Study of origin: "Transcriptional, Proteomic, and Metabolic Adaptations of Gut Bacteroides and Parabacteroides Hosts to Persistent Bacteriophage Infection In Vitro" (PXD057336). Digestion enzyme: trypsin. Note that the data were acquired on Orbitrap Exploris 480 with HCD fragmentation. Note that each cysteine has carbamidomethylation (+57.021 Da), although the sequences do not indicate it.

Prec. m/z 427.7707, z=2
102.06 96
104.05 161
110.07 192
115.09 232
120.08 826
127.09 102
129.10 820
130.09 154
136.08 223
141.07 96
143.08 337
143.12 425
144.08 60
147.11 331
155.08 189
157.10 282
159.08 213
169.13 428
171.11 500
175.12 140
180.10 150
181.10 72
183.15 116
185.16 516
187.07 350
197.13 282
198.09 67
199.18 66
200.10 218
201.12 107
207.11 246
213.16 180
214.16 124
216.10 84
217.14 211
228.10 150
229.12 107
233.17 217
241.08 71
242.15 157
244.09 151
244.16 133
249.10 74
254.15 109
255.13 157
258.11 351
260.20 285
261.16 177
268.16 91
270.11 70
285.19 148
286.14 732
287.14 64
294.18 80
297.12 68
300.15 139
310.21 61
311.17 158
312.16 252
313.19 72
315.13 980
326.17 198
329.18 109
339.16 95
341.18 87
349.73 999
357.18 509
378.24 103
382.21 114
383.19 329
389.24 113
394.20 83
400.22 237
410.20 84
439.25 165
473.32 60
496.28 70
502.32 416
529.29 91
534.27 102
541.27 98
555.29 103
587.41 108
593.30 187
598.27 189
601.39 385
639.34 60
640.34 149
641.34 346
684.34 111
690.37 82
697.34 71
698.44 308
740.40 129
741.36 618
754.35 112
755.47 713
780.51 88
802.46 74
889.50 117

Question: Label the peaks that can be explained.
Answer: {"147.11": "y1", "260.20": "y2", "389.24": "y3", "502.32": "y4", "601.39": "y5", "698.44": "y6", "349.73": "y6++", "755.47": "y7", "378.24": "y7++", "157.10": "b2", "254.15": "b3", "130.09": "y1-NH3", "129.10": "a2", "310.21": "internal PVI", "439.25": "internal PVIE", "102.06": "imm. E"}

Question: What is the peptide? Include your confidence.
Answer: VGPVIELK, very strong, 99%

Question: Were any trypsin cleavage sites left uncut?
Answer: No, none.

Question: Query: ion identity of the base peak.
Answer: m/z 349.73, ion y6++, the last 6 residues (PVIELK), charge 2+.

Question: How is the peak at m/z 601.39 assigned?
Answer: The m/z 601.39 peak is y5, meaning the last 5 residues (VIELK), charge 1+.

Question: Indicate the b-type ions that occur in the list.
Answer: b2 and b3.